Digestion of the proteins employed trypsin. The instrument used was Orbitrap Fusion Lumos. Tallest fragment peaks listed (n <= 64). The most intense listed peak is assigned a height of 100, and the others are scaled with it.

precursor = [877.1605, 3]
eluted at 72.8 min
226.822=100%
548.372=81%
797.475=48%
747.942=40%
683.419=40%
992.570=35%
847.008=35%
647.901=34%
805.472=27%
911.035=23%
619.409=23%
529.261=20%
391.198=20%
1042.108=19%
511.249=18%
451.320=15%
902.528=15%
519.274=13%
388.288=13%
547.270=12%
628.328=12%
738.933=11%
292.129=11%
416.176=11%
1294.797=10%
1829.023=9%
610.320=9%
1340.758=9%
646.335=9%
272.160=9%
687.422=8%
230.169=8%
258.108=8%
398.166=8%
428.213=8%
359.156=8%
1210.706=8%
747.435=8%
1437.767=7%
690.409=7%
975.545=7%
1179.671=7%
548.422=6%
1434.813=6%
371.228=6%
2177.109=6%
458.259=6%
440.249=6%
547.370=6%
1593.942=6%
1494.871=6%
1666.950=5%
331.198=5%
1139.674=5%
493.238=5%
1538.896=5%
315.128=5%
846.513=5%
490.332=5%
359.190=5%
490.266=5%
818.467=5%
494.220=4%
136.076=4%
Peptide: TSSTGLVYQVVEAGK(tmtpro)GEAPK(tmtpro)
Chance of being right: 0.99
Molecular formula: C104[13C]14H195N25[15N]4O37
Monoisotopic mass: 2628.4620 Da
Error: -0.9 ppm
Share of listed intensity explained: 67%
Bond coverage: 12 of 19
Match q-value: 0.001
Neutral mass: 2628.460 Da
Assigned peaks: {"136.076": "imm. Y", "258.108": "b3-H2O", "272.160": "TGL internal", "292.129": "YQ internal", "359.156": "b4-H2O", "359.190": "STGL internal", "371.228": "TGLV internal", "391.198": "VYQ internal", "416.176": "b5-H2O", "451.320": "y1", "490.266": "VYQV internal", "490.332": "GK(tmtpro) internal", "519.274": "a6", "529.261": "b6-H2O", "547.270": "b6", "548.372": "y2", "619.409": "y3", "628.328": "b7-H2O", "646.335": "b7", "647.901": "y7++", "683.419": "y8++", "690.409": "EAGK(tmtpro) internal", "738.933": "y9-H2O++", "747.942": "y9++", "797.475": "y10++", "805.472": "y5", "847.008": "y11++", "902.528": "y12-NH3++", "911.035": "y12++", "992.570": "y13++", "1042.108": "y14++", "1294.797": "y7", "1494.871": "y9", "1593.942": "y10"}